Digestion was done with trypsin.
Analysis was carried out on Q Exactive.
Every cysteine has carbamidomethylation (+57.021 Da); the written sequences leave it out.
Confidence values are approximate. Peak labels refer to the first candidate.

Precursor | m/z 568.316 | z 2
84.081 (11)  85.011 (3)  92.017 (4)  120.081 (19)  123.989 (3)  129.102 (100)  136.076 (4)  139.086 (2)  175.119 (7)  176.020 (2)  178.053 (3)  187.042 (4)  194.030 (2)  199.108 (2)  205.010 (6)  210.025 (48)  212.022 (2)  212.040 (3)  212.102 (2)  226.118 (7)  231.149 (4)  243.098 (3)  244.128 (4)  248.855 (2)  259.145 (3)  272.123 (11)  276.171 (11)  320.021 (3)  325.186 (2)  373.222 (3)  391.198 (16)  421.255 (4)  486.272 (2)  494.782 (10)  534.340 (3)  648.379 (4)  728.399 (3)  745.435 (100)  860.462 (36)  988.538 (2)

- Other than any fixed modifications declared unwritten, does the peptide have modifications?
  Modifications to report: none.

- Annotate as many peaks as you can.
  175.119 = y1 +R, 421.255 = y3 +FV, 534.340 = y4 +L, 648.379 = y5 +N, 745.435 = y6 +P, 373.222 = y6^2, 860.462 = y7 +D, 494.782 = y8^2 +K, 276.171 = b2 +FK, 391.198 = b3 +D, 486.272 = y8-NH3^2, 259.145 = b2-NH3, 212.102 = int. PN, 244.128 = int. KD, 325.186 = int. PNL, 84.081 = imm K-NH3, 120.081 = imm F

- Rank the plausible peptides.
  FKDPNLFVR, 99%

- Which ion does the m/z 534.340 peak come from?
  That peak, m/z 534.340, is y4: the last 4 residues (LFVR), charge 1+.

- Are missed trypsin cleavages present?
  1 altogether: after K2.

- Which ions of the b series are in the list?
  b2 and b3.